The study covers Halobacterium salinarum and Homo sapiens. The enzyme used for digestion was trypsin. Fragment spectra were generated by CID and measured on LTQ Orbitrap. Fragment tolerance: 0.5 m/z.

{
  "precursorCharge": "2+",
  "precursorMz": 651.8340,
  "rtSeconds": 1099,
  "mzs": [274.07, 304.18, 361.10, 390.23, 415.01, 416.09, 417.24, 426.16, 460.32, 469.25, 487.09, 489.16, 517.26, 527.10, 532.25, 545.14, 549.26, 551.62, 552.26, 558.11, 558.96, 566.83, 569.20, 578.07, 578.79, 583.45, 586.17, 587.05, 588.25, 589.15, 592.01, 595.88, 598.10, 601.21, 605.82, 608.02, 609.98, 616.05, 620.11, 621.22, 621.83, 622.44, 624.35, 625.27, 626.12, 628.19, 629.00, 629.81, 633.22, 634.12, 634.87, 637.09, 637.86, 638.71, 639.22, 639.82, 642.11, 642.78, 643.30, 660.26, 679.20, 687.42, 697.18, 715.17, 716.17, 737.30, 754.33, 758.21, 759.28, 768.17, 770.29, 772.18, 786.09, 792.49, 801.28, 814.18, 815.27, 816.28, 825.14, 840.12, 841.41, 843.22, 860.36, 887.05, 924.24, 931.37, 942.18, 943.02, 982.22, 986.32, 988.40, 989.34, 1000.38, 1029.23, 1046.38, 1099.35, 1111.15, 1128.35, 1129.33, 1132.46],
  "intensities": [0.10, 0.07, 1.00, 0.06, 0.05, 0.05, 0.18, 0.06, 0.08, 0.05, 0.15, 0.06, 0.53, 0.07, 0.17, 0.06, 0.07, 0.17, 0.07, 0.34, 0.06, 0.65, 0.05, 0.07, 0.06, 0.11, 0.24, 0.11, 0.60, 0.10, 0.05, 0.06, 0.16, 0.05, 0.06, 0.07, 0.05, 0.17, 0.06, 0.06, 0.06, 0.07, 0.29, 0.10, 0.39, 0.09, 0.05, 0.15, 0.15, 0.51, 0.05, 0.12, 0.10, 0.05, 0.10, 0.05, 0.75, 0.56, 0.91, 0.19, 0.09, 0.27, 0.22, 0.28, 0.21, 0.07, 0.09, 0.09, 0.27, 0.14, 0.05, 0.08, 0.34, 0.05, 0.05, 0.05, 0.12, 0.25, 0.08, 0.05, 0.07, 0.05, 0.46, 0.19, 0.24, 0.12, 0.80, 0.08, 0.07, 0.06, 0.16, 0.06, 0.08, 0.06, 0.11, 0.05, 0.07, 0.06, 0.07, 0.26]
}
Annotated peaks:
- y2, 274.07
- y3, 361.10
- y4, 460.32
- y5, 517.26
- y6, 588.25
- y7, 687.42
- y8, 816.28
- y9, 931.37
- y10, 988.40
- y12, 1132.46
- y12++, 566.83
- b6, 487.09
- b7, 616.05
- b8, 715.17
- b9, 786.09
- b10, 843.22
- b11, 942.18
- b13, 1128.35
- b7-H2O, 598.10
- b8-H2O, 697.18
- b9-H2O, 768.17
- b11-H2O, 924.24
- p-H2O++, 642.78
- y6 13C, 589.15
- b11 13C, 943.02
- y10 13C, 989.34
Hits:
- AVGSGDEVAGVSVR | secure
PTMs: none | Bonds covered: 11 of 13 | Protein: DNA gyrase subunit A (gyrA, Q9HR29) | Location: 802-815 | Species: Halobacterium salinarum | Observed mass: 1301.653 Da | Cleavage: one end was not made by the enzyme